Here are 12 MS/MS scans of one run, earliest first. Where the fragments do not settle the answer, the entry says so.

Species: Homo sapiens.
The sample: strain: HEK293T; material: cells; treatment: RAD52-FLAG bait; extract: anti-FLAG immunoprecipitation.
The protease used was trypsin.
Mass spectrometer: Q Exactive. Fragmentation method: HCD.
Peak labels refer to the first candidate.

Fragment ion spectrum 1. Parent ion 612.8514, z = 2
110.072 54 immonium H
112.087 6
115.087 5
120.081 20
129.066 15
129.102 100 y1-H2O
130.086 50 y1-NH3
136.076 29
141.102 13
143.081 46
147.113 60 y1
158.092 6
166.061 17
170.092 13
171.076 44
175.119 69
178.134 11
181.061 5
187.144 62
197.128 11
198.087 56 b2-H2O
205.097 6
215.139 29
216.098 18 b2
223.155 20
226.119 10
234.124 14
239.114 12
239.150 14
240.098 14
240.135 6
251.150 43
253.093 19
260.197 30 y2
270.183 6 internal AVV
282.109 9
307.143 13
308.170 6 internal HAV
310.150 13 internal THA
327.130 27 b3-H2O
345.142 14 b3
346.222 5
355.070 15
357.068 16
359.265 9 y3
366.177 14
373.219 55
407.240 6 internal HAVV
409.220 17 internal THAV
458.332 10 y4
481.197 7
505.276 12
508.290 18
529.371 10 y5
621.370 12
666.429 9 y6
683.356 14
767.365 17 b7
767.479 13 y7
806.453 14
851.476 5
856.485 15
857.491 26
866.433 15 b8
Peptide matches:
1. (+57.02)-GTEITHAVVIK	70%

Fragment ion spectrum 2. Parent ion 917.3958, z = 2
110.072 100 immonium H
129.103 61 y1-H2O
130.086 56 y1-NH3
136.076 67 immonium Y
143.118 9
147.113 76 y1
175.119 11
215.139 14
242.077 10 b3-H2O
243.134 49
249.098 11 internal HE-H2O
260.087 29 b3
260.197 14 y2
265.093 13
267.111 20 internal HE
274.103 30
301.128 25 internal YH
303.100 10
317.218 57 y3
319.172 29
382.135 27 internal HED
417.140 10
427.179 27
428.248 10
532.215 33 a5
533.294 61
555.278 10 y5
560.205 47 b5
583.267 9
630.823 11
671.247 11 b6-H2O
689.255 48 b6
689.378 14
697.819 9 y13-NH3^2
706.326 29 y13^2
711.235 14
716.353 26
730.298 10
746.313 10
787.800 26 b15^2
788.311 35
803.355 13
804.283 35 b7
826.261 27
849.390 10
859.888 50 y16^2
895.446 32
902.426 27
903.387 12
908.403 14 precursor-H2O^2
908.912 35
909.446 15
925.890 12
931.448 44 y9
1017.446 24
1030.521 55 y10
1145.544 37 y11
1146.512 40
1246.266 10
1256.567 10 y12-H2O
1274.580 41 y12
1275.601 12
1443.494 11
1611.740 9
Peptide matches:
1. DGSYHEDVGYGVSEGLK + a sodium ion in place of a proton (+21.982 Da) (site open)	90%

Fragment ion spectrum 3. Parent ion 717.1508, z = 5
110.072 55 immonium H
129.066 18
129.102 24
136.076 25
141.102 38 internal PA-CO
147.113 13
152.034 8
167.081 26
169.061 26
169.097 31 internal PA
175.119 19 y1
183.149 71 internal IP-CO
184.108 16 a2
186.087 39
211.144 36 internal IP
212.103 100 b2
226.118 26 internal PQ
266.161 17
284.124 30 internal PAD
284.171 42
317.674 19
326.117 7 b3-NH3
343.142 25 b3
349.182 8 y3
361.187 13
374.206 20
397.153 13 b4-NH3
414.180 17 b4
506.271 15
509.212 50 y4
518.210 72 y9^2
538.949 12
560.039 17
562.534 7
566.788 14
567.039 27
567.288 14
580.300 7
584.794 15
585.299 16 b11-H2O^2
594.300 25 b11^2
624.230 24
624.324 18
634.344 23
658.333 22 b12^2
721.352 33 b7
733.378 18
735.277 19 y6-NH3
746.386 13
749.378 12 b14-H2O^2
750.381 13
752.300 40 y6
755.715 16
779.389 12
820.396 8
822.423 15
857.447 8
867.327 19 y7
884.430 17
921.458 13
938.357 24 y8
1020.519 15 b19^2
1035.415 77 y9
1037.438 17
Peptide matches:
1. PNMALGHPQLQQVTSPSRPSHAVIPADQDC(+57.02)SSR	90%
Modifications: carbamidomethylation on C30 | Calculated monoisotopic mass: 3580.7263 Da

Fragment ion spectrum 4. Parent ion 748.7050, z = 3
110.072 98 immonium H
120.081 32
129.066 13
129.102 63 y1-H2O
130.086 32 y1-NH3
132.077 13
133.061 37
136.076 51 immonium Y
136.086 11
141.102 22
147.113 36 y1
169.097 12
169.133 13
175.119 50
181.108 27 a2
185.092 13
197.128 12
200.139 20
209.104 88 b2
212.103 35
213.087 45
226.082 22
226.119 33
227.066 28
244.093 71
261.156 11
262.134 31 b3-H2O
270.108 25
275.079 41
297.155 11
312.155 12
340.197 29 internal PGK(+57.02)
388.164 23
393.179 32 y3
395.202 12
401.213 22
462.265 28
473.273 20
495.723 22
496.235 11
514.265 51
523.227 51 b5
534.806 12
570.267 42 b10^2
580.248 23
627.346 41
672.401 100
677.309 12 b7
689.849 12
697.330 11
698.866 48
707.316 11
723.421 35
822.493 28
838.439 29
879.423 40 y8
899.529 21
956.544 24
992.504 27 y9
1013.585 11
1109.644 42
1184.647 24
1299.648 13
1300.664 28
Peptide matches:
1. HAAENPGK(+57.02)YNILGTNTIMDK	30%
2. HAAE(+57.02)NPGKYNILGTNTIMDK	5%

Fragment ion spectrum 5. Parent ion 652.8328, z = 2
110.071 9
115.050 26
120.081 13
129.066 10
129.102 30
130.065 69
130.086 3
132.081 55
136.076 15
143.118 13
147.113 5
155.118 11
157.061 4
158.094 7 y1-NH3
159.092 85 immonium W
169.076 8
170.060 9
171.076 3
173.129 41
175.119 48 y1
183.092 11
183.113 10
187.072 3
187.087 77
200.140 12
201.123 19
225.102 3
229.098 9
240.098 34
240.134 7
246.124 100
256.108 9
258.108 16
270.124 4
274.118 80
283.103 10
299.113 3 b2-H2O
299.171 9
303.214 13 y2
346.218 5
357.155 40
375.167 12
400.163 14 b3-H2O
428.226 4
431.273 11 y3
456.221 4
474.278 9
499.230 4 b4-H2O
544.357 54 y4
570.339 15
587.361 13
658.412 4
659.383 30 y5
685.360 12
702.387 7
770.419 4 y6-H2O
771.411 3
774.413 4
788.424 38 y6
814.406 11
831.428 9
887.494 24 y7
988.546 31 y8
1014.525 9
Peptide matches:
1. (+43.01)-SWTVEDLQKR	90%
Modifications: carbamylation on the N-terminus | Calculated monoisotopic mass: 1303.6521 Da

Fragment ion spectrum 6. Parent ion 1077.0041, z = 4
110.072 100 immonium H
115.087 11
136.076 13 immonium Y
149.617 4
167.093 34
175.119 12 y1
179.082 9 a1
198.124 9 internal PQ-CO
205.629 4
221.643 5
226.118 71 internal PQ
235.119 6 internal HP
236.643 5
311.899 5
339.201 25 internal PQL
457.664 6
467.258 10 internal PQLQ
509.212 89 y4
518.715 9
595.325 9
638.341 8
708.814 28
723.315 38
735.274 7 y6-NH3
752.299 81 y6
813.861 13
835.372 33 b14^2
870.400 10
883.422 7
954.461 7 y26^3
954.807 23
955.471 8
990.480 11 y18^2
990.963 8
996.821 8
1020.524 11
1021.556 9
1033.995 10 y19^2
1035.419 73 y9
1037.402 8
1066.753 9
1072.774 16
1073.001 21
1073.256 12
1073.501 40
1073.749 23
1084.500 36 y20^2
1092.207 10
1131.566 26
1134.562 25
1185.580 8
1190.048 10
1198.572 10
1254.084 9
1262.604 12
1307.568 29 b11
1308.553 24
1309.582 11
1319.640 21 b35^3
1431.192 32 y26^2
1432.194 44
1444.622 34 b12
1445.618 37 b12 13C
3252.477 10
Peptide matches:
1. (+43.01)-YNSC(+57.02)RPNMALGHPQLQQVTSPSRPSHAVIPADQDC(+57.02)SSR	35%

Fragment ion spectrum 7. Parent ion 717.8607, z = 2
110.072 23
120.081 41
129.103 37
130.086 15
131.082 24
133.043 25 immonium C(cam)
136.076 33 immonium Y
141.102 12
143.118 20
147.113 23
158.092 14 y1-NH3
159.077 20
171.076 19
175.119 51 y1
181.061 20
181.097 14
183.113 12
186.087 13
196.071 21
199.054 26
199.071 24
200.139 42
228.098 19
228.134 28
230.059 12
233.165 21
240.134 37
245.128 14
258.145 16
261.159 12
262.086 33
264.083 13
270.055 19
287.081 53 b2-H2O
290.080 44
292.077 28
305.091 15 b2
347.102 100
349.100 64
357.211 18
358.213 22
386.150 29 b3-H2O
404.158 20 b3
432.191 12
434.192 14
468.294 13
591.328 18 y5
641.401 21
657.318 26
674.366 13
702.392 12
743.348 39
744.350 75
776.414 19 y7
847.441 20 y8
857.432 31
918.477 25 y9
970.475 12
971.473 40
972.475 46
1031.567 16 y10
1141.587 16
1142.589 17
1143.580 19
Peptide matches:
1. (+57.02)-C(+57.02)SVLAAANPVYGR	70%

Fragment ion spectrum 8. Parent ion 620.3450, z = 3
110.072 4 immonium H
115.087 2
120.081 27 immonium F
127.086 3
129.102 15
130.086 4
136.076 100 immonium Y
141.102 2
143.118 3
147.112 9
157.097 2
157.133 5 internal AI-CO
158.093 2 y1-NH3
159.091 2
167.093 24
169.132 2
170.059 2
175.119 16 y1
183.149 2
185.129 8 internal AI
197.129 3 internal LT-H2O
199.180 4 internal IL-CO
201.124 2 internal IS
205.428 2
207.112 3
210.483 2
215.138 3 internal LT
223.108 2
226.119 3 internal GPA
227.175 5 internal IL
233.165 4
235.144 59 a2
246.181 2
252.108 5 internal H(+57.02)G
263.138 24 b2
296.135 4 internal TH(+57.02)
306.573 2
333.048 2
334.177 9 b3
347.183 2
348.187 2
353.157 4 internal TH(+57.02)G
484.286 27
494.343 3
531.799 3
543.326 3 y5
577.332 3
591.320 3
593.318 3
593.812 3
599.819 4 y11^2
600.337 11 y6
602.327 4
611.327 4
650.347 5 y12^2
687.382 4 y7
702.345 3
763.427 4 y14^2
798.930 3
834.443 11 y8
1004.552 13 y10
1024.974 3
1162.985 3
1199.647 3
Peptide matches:
1. VYAILTH(+57.02)GIFSGPAISR	75%

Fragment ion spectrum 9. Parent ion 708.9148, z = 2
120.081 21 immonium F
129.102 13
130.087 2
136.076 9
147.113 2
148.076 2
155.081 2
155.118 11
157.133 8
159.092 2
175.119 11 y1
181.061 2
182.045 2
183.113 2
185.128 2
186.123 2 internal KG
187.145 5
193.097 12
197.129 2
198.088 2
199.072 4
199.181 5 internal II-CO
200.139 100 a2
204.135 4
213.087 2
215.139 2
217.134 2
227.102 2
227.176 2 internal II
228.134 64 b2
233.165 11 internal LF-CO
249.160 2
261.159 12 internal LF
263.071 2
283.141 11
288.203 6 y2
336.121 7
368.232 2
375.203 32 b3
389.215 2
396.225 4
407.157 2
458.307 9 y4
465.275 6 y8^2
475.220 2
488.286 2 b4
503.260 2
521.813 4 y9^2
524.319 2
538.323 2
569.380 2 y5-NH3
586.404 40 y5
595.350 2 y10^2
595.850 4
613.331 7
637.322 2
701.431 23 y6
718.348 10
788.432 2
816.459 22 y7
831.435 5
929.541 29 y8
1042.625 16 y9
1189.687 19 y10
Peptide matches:
1. (+57.02)-GLFIIDDKGILR	70%

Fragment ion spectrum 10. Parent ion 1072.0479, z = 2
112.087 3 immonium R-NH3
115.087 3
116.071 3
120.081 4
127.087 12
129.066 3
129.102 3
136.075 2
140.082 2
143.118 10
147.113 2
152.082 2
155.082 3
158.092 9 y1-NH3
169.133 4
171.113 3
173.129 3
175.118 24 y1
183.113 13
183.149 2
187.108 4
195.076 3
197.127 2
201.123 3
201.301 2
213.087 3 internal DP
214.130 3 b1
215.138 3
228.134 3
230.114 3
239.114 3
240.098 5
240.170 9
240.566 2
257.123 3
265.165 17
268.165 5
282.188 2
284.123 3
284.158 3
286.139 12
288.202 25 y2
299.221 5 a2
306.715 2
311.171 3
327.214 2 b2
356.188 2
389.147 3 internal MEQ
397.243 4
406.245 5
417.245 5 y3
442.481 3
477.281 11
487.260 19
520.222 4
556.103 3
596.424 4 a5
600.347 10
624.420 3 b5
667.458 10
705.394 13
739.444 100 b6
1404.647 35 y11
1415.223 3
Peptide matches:
1. (+57.02)-RLLALDPMMEQEIEEIR	40%

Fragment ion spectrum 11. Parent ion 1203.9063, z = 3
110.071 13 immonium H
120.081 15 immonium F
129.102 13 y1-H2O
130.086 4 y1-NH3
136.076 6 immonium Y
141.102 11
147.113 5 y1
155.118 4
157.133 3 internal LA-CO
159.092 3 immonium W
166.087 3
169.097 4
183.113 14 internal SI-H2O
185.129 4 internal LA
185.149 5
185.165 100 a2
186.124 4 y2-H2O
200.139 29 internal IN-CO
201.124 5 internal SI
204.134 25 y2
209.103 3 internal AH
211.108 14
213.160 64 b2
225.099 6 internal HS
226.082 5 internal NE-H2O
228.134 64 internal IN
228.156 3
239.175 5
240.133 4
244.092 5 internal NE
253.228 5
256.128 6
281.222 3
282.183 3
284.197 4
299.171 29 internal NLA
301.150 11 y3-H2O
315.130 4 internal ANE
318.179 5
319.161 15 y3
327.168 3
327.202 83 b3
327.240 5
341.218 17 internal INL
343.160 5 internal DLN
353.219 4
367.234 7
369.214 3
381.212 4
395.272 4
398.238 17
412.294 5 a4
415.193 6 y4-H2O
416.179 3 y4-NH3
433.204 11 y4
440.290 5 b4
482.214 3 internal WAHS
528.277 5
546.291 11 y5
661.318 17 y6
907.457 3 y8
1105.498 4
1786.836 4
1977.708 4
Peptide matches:
1. VINLANEMFGYNGWAHSITQQNVDFVDLNN(+0.98)GK	85%
2. VINLANEMFGYNGWAHSITQQNVDFVDLN(+0.98)NGK	5%
Modifications: deamidation on N30 | Calculated monoisotopic mass: 3608.6994 Da

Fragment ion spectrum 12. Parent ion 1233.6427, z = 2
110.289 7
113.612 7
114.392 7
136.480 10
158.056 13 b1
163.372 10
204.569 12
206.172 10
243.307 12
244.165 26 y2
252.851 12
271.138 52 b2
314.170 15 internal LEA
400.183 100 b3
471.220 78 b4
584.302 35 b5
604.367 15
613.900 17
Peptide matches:
1. (+43.01)-NLEALALDLMEPEQAVDLTLPK	40%